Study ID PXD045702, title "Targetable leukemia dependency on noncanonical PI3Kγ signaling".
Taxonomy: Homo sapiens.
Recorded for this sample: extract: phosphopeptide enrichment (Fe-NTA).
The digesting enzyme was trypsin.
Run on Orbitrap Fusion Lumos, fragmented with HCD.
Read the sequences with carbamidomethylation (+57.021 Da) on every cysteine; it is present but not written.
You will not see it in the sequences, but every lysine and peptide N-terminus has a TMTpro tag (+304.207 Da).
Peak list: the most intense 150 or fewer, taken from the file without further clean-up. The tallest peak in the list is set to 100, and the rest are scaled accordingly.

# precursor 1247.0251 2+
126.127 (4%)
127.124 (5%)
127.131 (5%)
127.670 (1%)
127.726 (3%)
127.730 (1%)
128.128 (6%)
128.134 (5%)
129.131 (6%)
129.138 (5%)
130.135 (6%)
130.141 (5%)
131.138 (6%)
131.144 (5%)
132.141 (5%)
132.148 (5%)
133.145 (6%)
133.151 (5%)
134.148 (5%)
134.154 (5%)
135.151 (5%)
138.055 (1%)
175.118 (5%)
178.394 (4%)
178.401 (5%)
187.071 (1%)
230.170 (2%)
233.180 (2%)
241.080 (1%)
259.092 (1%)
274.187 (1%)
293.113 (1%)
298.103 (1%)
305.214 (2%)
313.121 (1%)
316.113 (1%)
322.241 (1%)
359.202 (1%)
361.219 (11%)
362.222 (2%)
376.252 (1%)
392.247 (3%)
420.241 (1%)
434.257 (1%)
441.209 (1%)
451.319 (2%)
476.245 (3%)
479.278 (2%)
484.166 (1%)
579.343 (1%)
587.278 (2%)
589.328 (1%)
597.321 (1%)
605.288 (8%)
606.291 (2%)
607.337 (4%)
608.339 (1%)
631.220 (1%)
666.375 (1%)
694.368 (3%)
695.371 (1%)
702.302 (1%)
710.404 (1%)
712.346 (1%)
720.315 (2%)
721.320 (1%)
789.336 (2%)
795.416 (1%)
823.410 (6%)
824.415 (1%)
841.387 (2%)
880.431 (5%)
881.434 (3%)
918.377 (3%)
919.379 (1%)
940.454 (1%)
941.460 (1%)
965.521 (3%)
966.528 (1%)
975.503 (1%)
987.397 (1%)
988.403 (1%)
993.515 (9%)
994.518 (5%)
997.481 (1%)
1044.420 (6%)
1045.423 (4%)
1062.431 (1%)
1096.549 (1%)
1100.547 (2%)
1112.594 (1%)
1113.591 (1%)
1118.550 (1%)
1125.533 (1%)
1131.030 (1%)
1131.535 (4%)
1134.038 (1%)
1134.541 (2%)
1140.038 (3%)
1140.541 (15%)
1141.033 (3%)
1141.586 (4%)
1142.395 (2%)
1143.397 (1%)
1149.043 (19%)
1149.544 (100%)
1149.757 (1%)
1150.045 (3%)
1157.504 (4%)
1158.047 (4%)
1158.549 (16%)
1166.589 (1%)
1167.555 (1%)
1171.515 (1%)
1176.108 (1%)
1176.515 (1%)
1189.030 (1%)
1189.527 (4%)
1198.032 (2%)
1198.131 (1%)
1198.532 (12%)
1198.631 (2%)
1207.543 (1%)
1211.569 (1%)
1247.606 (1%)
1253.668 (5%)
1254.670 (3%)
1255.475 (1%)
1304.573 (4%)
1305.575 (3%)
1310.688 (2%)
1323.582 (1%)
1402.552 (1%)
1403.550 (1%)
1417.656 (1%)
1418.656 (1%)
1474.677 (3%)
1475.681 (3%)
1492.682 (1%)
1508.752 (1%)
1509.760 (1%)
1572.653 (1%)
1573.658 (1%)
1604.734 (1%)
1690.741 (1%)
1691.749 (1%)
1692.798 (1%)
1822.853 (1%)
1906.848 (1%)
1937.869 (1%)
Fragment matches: y1 +R (175.12); y2 +V (274.19); y3 +S (361.22); y4 +D (476.25); y5 +E (605.29); y6 +D (720.32); b1 +S (392.25); b2 +S (479.28); b3 +Q (607.34); b4 +S (694.37); b5 +E (823.41); b6 +G (880.43); b7 +I (993.52); b9 +FL (1253.67); b10 +G (1310.69); y5-H2O (587.28); y6-H2O (702.30); y7-H3PO4 (789.34); y8-H3PO4 (918.38); y10-H3PO4 (1142.40); y11-H3PO4 (1255.48); y12-H3PO4 (1402.55); y14-H3PO4 (1572.65); b3-H2O (589.33); b7-H2O (975.50); b12-H3PO4 (1508.75); a3 (579.34); a4 (666.38); a5 (795.42); a7 (965.52); parent-H3PO4++ (1198.03); tag ion (305.21); tag reporter (126.13); tag reporter (127.12); tag reporter (127.13); tag reporter (128.13); tag reporter (128.13); tag reporter (129.13); tag reporter (129.14); tag reporter (130.14); tag reporter (130.14); tag reporter (131.14); tag reporter (131.14); tag reporter (132.14); tag reporter (132.15); tag reporter (133.15); tag reporter (133.15); tag reporter (134.15); tag reporter (134.15); tag reporter (135.15); y3 isotope (362.22); y5 isotope (606.29); b3 isotope (608.34); b4 isotope (695.37); y6 isotope (721.32); b5 isotope (824.42); b6 isotope (881.43); y8-H3PO4 isotope (919.38); a7 isotope (966.53); b7 isotope (994.52); y10-H3PO4 isotope (1143.40); b9 isotope (1254.67); y12-H3PO4 isotope (1403.55); b12-H3PO4 isotope (1509.76); y14-H3PO4 isotope (1573.66)
First choice: SSQSEGIFLGS[Phospho]ES[Phospho]DEDSVR
Posterior probability: 99%
Runners-up: -
Molecular formula: C90[13C]7H156N24[15N]2O46P2; Cleavages seen: 15 of 18; Measured neutral mass: 2492.036 Da; Stretches of unproven order: F8-L9, S11-S13